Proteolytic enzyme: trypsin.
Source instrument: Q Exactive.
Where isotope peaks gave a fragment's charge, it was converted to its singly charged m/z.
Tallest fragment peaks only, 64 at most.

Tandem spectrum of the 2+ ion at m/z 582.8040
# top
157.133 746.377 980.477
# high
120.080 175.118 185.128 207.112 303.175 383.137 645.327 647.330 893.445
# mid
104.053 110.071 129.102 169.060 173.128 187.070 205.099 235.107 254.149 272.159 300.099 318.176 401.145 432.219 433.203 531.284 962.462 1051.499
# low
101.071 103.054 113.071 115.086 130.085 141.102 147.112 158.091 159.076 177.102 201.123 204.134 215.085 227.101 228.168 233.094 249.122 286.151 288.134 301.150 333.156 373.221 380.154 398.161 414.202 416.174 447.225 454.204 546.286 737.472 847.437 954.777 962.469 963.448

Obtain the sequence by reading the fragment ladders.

At charge 2+, a precursor m/z of 582.8040 gives a neutral mass of 1163.593 Da.

Series: y; read from: C-terminus; start: water plus a proton (19.018):
y1 175.118: +156.100 = R
y2 303.175: +128.057 = Q
y3 432.219: +129.044 = E
y4 531.284: +99.065 = V
y5 645.327: +114.043 = N
y6 746.377: +101.050 = T
y7 893.445: +147.068 = F
y8 980.477: +87.032 = S
y9 1051.499: +71.022 = A
Step from the final y ion to the whole peptide (MH+): 113.10 = L/I

b ladder (N-terminus first), start = proton (1.007):
b2 185.128: +184.121 = a gap, perhaps A + L/I
b3 272.159: +87.031 = S

IASFTNVEQR matches; calculated mass 1163.593 Da. Telling L from I takes more than these masses.

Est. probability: 0.99
Matched peaks: 175.118 y1 +R; 303.175 y2 +Q; 432.219 y3 +E; 531.284 y4 +V; 645.327 y5 +N; 746.377 y6 +T; 893.445 y7 +F; 447.225 y7 2+; 980.477 y8 +S; 1051.499 y9 +A; 185.128 b2 +IA; 272.159 b3 +S; 158.091 y1-NH3; 286.151 y2-NH3; 414.202 y3-H2O; 962.469 y8-H2O; 963.448 y8-NH3; 254.149 b3-H2O; 157.133 a2; 159.076 internal-AS; 207.112 internal-SF-CO; 235.107 internal-SF; 249.122 internal-FT; 101.071 imm. Q; 120.080 imm. F